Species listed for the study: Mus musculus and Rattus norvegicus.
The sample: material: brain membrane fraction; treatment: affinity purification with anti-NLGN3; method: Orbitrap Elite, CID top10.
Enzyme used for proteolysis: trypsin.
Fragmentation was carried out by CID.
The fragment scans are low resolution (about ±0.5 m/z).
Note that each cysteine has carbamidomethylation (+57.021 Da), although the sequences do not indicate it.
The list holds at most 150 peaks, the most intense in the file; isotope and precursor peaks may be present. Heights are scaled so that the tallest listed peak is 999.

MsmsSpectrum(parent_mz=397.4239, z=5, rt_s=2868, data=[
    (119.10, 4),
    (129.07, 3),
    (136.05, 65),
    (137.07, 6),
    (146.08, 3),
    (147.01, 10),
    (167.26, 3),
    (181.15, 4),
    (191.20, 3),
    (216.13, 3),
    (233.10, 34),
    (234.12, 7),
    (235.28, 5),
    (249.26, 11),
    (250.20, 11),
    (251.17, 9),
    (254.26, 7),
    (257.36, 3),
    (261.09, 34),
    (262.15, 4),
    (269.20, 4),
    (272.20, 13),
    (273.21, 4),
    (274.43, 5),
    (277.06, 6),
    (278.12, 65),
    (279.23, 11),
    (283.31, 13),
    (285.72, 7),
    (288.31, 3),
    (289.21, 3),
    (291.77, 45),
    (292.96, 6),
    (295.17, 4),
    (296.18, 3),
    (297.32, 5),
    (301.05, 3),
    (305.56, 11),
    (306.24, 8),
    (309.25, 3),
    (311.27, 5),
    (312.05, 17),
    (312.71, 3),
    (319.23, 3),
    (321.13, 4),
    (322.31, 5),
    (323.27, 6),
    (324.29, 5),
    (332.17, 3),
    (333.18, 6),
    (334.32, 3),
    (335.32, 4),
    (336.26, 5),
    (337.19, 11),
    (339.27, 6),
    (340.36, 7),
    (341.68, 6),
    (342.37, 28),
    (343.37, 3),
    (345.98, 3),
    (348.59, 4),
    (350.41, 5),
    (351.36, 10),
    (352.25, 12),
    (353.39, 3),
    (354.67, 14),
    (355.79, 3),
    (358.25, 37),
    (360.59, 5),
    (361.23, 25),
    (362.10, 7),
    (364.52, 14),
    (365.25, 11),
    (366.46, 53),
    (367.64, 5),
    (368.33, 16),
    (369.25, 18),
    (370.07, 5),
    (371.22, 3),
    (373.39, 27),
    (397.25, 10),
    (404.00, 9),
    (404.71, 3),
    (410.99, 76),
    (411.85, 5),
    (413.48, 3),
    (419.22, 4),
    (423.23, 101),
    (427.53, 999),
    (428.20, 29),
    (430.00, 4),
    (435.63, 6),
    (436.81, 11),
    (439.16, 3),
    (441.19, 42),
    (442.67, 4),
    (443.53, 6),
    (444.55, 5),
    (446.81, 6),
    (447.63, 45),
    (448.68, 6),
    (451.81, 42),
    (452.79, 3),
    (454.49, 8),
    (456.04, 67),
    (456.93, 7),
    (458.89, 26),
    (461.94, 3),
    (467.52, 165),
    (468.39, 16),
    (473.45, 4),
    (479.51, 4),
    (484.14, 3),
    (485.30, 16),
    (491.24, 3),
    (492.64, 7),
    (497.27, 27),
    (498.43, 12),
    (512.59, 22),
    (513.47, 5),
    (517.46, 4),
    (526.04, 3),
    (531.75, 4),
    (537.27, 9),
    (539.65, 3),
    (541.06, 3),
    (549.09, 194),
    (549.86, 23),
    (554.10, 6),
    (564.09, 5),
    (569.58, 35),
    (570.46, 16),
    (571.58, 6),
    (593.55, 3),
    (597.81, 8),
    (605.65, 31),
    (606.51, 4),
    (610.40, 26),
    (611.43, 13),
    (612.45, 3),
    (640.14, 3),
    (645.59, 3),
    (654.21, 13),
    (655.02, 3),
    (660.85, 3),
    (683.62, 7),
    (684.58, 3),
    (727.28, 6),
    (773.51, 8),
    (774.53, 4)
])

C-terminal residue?
R = arginine.

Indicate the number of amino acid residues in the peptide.
16 amino acid residues.

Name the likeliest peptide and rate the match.
YNPRDQLYLHIGLKPR
Chance of being right: 99%

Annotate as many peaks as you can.
* 342.37 = y6²⁺
* 410.99 = y7²⁺ +H
* 467.52 = y8²⁺ +L
* 549.09 = y9²⁺ +Y
* 605.65 = y10²⁺ +L
* 278.12 = b2 +YN
* 261.09 = b2-NH3

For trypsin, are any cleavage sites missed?
Total missed: 1 (after R4).

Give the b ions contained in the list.
b2.

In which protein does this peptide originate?
Neuroligin-3 (Nlgn3, Q8BYM5, Mus musculus), residues 573 to 588 (shared; other genes: 2).